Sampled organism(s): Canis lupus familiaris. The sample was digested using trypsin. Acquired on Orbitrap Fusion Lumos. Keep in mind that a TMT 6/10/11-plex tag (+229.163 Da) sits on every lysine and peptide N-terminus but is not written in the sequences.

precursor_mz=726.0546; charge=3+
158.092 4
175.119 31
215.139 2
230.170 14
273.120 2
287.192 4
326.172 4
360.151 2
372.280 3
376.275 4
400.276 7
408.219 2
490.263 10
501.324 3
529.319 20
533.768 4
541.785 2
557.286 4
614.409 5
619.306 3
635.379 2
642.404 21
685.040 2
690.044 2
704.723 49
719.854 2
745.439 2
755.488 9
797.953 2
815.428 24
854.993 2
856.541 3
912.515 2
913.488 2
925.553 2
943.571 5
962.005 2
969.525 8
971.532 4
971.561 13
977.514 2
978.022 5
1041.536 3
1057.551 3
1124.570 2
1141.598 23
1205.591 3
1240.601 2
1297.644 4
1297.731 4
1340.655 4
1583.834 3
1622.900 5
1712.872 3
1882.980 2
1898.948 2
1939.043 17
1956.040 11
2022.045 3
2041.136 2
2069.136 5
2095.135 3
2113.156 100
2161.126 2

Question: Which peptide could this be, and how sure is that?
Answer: GIEILTDM[Oxidation]SRPVELSDR [0.99]

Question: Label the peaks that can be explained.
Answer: y1-NH3+ at 158.092 | y1+ at 175.119 | tag ion at 230.170 | y2-NH3+ at 273.120 | b1+ at 287.192 | int. PVE at 326.172 | y3-NH3+ at 360.151 | a2+ at 372.280 | b2+ at 400.276 | y7++ at 408.219 | y4+ at 490.263 | a3+ at 501.324 | b3+ at 529.319 | a4+ at 614.409 | y5+ at 619.306 | b4+ at 642.404 | parent-CH4SO+++ at 704.723 | b5+ at 755.488 | y7+ at 815.428 | b6+ at 856.541 | a7+ at 943.571 | y8+ at 971.532 | b7+ at 971.561 | y9-NH3+ at 1041.536 | y10-CH4SO+ at 1141.598 | y10+ at 1205.591 | b10-CH4SO+ at 1297.731 | y14-CH4SO+ at 1583.834 | b13-CH4SO+ at 1622.900

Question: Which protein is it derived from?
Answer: T-complex protein 1 subunit delta (CCT4, A0A8C0NST9), residues 144 to 160.

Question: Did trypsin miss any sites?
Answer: No missed cleavages.